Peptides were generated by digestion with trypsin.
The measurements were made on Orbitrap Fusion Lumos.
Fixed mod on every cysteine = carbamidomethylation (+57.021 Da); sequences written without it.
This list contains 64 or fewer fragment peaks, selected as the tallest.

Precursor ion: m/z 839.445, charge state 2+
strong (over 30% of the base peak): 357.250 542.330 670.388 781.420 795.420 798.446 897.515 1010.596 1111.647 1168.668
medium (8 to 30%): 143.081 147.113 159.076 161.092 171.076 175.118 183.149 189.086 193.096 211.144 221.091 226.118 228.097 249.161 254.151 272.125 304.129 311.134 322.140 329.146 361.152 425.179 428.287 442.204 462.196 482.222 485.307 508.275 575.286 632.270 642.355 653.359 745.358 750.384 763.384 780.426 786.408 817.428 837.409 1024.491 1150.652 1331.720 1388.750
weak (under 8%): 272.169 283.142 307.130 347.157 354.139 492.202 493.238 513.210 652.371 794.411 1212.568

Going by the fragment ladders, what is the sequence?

Precursor m/z 839.445, charge 2+, neutral mass 1676.875 Da.

Reading the y ions from the C-terminus, with water plus a proton (19.018) as the start:
y1 147.113: +128.095 = K
y3 357.250: +210.137 = a gap that could be L/I + P
y4 428.287: +71.037 = A
y5 485.307: +57.020 = G
y6 542.330: +57.023 = G
y7 670.388: +128.058 = Q
y8 798.446: +128.058 = Q
y9 897.515: +99.069 = V
y10 1010.596: +113.081 = L/I
y11 1111.647: +101.051 = T
y12 1168.668: +57.021 = G
y13 1331.720: +163.052 = Y
y14 1388.750: +57.030 = G
Last y ion to MH+: 289.13 = a stretch of undetermined residues

b fragments, read from the N-terminus, starting with one proton (1.007):
b2 189.086: +188.079 = a gap that could be G + M, or S + T
b4 347.157: +158.071 = a gap that could be A + S, or G + T

From b 189.086, y 1388.750 and the neutral mass: 101.05 = T

The steps fix [188.079 Da]TGYGTLVQQGGA[210.137 Da]K, where a mass stands for residues that they leave open. Leu and Ile weigh the same, so both are written L.

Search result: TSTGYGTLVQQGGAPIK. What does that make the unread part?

TS accounts for the 188.079 gap (calc. 188.080).
PI accounts for the 210.137 gap (calc. 210.137).
Total: 1676.873 Da calculated, 1676.875 Da from the precursor.

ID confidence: high
Explained peaks:
147.113: y1
159.076: TG internal
161.092: a2
171.076: b2-H2O
183.149: PI-CO internal
189.086: b2
193.096: GY-CO internal
211.144: PI internal
221.091: GY internal
226.118: GAP internal
272.125: b3-H2O
283.142: GGAP internal
304.129: TGY-H2O internal
322.140: TGY internal
329.146: b4-H2O
347.157: b4
357.250: y3
428.287: y4
485.307: y5
542.330: y6
653.359: y7-NH3
670.388: y7
781.420: y8-NH3
798.446: y8
897.515: y9
1010.596: y10
1111.647: y11
1150.652: y12-H2O
1168.668: y12
1331.720: y13
1388.750: y14